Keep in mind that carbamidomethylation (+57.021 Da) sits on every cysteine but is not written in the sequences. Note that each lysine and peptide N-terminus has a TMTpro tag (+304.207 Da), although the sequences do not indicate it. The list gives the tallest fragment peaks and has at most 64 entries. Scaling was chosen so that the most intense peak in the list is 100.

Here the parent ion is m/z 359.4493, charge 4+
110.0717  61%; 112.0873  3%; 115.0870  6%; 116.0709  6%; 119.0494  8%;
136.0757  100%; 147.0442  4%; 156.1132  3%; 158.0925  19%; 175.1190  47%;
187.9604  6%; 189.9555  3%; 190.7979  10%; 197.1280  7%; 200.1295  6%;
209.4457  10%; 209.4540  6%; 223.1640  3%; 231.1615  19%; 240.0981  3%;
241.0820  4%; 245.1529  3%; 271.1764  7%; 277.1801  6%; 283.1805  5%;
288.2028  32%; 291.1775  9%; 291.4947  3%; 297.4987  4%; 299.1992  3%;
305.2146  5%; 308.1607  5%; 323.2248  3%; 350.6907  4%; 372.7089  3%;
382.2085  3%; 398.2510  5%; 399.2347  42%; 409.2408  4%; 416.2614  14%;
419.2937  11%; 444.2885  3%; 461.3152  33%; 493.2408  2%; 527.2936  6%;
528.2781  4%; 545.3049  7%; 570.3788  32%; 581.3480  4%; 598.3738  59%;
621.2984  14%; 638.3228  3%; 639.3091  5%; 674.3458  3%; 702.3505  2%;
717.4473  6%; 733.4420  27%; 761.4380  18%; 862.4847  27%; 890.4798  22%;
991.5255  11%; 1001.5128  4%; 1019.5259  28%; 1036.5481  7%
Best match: RHYEEQLR (prob. 0.99)
Modified residues: only the fixed ones
Molecular formula: C56[13C]7H100N18[15N]2O18
Matched intensity: 80%
Cleavages seen: 7 of 7
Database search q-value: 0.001
Protein match: non-specific serine/threonine protein kinase (TNIK, A0A9F5J380)
Species: Python bivittatus
Precursor neutral mass: 1433.768 Da
Order not shown by the fragments: none
Labelled peaks:
110.0717  61% <immonium H>; 112.0873  3% <immonium R-NH3>; 115.0870  6% <?>; 116.0709  6% <?>; 119.0494  8% <?>;
136.0757  100% <immonium Y>; 147.0442  4% <?>; 156.1132  3% <?>; 158.0925  19% <y1-NH3>; 175.1190  47% <y1>;
187.9604  6% <?>; 189.9555  3% <?>; 190.7979  10% <?>; 197.1280  7% <?>; 200.1295  6% <b2+++>;
209.4457  10% <?>; 209.4540  6% <?>; 223.1640  3% <?>; 231.1615  19% <b1++>; 240.0981  3% <?>;
241.0820  4% <?>; 245.1529  3% <?>; 271.1764  7% <y2-NH3>; 277.1801  6% <?>; 283.1805  5% <?>;
288.2028  32% <y2>; 291.1775  9% <b2-NH3++>; 291.4947  3% <?>; 297.4987  4% <b4+++>; 299.1992  3% <?>;
305.2146  5% <whole tag>; 308.1607  5% <?>; 323.2248  3% <?>; 350.6907  4% <?>; 372.7089  3% <b3-NH3++>;
382.2085  3% <?>; 398.2510  5% <y3-H2O>; 399.2347  42% <y3-NH3>; 409.2408  4% <?>; 416.2614  14% <y3>;
419.2937  11% <?>; 444.2885  3% <?>; 461.3152  33% <b1>; 493.2408  2% <?>; 527.2936  6% <y4-H2O>;
528.2781  4% <y4-NH3>; 545.3049  7% <y4>; 570.3788  32% <a2>; 581.3480  4% <b2-NH3>; 598.3738  59% <b2>;
621.2984  14% <?>; 638.3228  3% <?>; 639.3091  5% <?>; 674.3458  3% <y5>; 702.3505  2% <?>;
717.4473  6% <?>; 733.4420  27% <a3>; 761.4380  18% <b3>; 862.4847  27% <a4>; 890.4798  22% <b4>;
991.5255  11% <a5>; 1001.5128  4% <b5-H2O>; 1019.5259  28% <b5>; 1036.5481  7% <?>

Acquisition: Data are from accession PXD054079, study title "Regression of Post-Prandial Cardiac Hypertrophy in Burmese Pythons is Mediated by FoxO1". The specimen is from Python bivittatus. Sample conditions: material: heart ventricle tissue; mixed: pooled feeding timepoints (TMT multiplex). Digest: trypsin. Data were collected on Q Exactive HF-X. Where isotope peaks gave a fragment's charge, it was converted to its singly charged m/z.